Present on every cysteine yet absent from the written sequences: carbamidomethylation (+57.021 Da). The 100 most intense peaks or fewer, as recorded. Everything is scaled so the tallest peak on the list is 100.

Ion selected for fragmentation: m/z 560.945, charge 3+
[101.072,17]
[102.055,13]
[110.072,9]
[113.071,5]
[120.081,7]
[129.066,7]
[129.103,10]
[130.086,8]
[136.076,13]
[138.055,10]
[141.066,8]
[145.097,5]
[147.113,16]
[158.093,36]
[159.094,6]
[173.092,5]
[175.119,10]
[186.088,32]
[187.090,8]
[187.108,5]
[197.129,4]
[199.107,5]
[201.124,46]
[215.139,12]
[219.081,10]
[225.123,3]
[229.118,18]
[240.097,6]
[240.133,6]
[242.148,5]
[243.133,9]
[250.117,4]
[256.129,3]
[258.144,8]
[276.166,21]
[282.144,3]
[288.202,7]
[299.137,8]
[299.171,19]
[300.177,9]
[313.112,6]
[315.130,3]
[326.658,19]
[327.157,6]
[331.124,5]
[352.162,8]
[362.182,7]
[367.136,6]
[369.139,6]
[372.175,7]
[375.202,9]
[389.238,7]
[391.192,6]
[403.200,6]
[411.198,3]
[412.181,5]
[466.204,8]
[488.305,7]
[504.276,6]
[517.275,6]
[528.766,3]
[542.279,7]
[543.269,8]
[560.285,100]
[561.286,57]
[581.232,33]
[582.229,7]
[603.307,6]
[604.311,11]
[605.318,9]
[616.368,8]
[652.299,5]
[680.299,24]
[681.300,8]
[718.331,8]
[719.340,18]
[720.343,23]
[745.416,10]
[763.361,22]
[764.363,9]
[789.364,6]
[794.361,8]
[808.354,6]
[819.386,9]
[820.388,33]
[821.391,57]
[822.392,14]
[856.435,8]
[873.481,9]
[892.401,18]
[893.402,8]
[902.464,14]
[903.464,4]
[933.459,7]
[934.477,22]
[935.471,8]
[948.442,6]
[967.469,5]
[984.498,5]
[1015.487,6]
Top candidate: DVHNDVQQEQVIEK
Confidence: secure, 99%
Formula: C70H113N21O27 | Intensity explained: 20% | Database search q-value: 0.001 | Protein: Cell division cycle associated 2 (CDCA2, A0A3Q3AKP0) | Organism: Gallus gallus | Neutral mass: 1679.813 Da | Order not fixed by the main ion series: D1-H3, I12-E13
Fragment annotation: 101.072 is imm(Q), 102.055 is imm(E), 110.072 is imm(H), 129.103 is y1-H2O, 130.086 is y1-NH3, 147.113 is y1, 187.108 is a2, 258.144 is y2-H2O, 352.162 is b3, 389.238 is y3, 466.204 is b4, 488.305 is y4, 581.232 is b5, 582.229 is b5 iso1, 616.368 is y5, 680.299 is b6, 681.300 is b6 iso1, 745.416 is y6, 808.354 is b7, 856.435 is y7-NH3, 873.481 is y7, 984.498 is y8-NH3

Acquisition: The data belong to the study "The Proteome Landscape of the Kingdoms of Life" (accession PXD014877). Recorded for this sample: organism: Gallus gallus; fraction: high-pH fraction 7. Peptides were produced with trypsin as the protease. MS/MS on Q Exactive, fragmentation by HCD.